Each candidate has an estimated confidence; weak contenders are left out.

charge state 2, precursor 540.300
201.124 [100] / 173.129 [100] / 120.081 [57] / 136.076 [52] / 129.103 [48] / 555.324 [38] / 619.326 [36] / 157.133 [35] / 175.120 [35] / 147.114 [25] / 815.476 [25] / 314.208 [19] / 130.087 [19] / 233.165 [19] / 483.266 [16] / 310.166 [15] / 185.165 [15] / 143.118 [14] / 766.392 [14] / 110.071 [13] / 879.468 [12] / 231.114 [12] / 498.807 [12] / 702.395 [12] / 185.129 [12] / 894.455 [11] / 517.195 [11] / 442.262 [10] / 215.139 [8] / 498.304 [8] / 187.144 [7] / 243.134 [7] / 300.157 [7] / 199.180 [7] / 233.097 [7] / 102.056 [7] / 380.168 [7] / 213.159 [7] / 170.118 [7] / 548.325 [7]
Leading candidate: TVLFPSIM(ox)R [confident, 99%]
PTMs: oxidation on M8
Formula: C49H82N12O13S
Monoisotopic mass: 1078.5845 Da
Share of listed intensity explained: 56%
Bonds covered: 4 of 8
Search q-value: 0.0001
Source protein: Putative adenine deaminase YerA (yerA, O34909)
Location: 572-580
Neutral mass: 1078.585 Da
Residues the ladder does not order: T1-V2, P5-M8
Assigned peaks:
ion	m/z
imm F	120.081
a2	173.129
y1	175.120
internal VL-CO	185.165
b2	201.124
internal VL	213.159
y5²⁺	310.166
b3	314.208
y5-CH4SO	555.324
y5	619.326
y6-CH4SO	702.395
y6	766.392
y7-CH4SO	815.476
y7	879.468

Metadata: The sample analysed here came from Bacillus subtilis subsp. subtilis str. 168. For digestion, trypsin was used. Recorded on Q Exactive.